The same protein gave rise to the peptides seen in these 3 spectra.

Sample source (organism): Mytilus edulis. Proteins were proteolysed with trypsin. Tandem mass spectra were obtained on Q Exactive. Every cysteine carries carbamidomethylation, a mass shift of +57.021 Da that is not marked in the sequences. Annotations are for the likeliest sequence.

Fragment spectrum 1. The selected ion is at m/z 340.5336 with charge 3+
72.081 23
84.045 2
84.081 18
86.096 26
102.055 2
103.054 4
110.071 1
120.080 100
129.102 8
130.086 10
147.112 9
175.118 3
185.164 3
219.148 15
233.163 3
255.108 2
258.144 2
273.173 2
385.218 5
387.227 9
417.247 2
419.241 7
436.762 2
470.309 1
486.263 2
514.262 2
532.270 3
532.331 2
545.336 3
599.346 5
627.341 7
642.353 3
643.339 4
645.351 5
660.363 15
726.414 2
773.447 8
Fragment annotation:
* 120.080 = imm. F
* 86.096 = imm. L/I
* 72.081 = imm. V
* 84.081 = imm. K-NH3
* 219.148 = a2
* 660.363 = y5
* 130.086 = y1-NH3
* 387.227 = y6^2+
* 147.112 = y1
* 129.102 = y1-H2O
* 773.447 = y6
* 385.218 = LDR internal
* 643.339 = y5-NH3
* 545.336 = y4
* 642.353 = y5-H2O
* 436.762 = y7^2+
* 514.262 = DRLE internal
* 84.045 = imm. E-H2O
* 102.055 = imm. E
* 273.173 = y4^2+
* 258.144 = y2-H2O
Top hit: FVLDRLEK (prob. 99%)

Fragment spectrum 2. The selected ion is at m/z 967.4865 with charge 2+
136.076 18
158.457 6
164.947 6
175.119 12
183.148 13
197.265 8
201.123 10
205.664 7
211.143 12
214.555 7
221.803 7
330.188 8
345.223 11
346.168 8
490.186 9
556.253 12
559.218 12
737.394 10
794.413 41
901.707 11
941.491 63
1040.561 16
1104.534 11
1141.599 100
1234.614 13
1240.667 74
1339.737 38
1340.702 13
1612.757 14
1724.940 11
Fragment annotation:
* 1141.599 = y11
* 1240.667 = y12
* 941.491 = y9
* 794.413 = y8
* 1339.737 = y13
* 1040.561 = y10
* 175.119 = y1
* 345.223 = y3
* 737.394 = y7
* 201.123 = VT internal
Top hit: SSFSGEVVTVFGSTGFLGR (prob. 99%)

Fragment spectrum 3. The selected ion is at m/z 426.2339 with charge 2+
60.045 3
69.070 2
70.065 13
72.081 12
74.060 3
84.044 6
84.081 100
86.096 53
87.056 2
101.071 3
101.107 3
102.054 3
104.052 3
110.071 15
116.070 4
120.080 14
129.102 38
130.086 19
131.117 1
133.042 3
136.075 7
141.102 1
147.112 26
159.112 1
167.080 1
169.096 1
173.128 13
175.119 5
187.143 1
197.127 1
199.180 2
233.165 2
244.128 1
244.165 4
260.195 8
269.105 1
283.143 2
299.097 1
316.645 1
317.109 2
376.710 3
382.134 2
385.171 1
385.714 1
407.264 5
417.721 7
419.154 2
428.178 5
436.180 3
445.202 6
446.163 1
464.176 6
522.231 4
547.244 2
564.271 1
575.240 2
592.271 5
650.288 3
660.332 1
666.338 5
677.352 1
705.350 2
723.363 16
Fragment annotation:
* 84.081 = imm. K-NH3
* 86.096 = imm. L/I
* 129.102 = y1-H2O
* 147.112 = y1
* 130.086 = y1-NH3
* 723.363 = y7
* 120.080 = imm. F
* 260.195 = y2
* 417.721 = parent-NH3^2+
* 445.202 = b5
* 592.271 = b6
* 666.338 = y6
* 428.178 = b5-NH3
* 407.264 = y3
* 101.107 = a1
* 60.045 = imm. S
* 705.350 = b7
* 317.109 = GGSD internal
* 575.240 = b6-NH3
* 564.271 = a6
* 169.096 = b2-NH3
Top hit: KGGSDFLK (prob. 98%)

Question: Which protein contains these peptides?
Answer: NADH dehydrogenase [ubiquinone] 1 alpha subcomplex subunit 9, mitochondrial (MEDL_16880, A0A8S3R5Y8).

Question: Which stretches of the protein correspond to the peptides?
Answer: SSFSGEVVTVFGSTGFLGR (47-65), KGGSDFLK (180-187), FVLDRLEK (326-333).

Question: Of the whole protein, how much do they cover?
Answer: 9% (35 of 397 residues).